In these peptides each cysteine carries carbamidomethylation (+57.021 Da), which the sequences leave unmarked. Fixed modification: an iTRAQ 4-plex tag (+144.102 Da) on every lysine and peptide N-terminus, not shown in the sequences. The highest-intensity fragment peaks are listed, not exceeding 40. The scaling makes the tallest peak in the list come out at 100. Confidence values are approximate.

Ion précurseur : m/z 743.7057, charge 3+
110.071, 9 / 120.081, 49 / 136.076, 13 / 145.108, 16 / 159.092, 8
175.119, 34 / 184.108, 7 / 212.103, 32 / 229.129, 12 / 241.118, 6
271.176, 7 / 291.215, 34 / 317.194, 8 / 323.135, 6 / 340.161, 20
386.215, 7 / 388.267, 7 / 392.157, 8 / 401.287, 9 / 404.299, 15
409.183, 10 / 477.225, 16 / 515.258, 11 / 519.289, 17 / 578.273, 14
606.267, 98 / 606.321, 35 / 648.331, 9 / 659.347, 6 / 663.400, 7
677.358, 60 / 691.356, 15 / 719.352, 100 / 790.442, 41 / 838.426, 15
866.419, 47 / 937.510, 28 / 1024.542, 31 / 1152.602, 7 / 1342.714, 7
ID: ATCELFPNQSFLASGSSIR
Reliability: confident
Close rivals: none in contention
Mods: only the fixed ones
Theoretical neutral mass: 2228.1018 Da
Precursor mass error: -2.9 ppm
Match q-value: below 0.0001
Protein: Septin-10 (Septin10, Q8C650)
Order taken from the database: A1-T2, P7-N8, G15-I18
Explained peaks: imm F (120.081), tag ion (145.108), y1 (175.119), PN-CO internal (184.108), PN internal (212.103), y2-NH3 (271.176), b2 (317.194), PNQ internal (340.161), b3 (477.225), y5 (519.289), a4 (578.273), b4 (606.267), y6 (606.321), y7-H2O (659.347), y7 (677.358), a5 (691.356), b5 (719.352), y8 (790.442), a6 (838.426), b6 (866.419), y9 (937.510), y10 (1024.542), y11 (1152.602)

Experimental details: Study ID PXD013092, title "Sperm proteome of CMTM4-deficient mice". The sample was sourced from Mus musculus. Experimental condition: material: sperm; itraq mix: Cmtm4 knockout and wild type. Proteolysis: trypsin. Measurements were performed with Q Exactive as the instrument.